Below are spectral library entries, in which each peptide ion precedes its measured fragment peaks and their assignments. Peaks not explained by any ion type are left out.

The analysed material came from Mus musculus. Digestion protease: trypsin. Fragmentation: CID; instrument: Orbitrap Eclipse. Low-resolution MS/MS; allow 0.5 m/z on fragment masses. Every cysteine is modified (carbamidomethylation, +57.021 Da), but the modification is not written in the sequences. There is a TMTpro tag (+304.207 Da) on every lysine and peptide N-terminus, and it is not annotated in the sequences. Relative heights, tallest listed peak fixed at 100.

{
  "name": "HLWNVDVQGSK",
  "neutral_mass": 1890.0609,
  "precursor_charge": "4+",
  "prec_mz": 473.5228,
  "peaks": {"269.8": [13, "y2++"], "298.3": [21, "y3++"], "362.3": [10, "y4++ or b3-H2O++"], "433.2": [64, "y1-H2O"], "442.3": [8, "b1"], "451.3": [37, "y1"], "460.2": [9, "y6-H2O++"], "535.6": [100, "b6++"], "538.3": [15, "y2"], "584.6": [44, "b7++"], "595.3": [42, "y3"], "596.3": [8, "y3 isotope"], "649.2": [70, "b8++"], "677.8": [17, "b9++"], "705.4": [3, "y4-H2O"]}
}
Match probability: 99%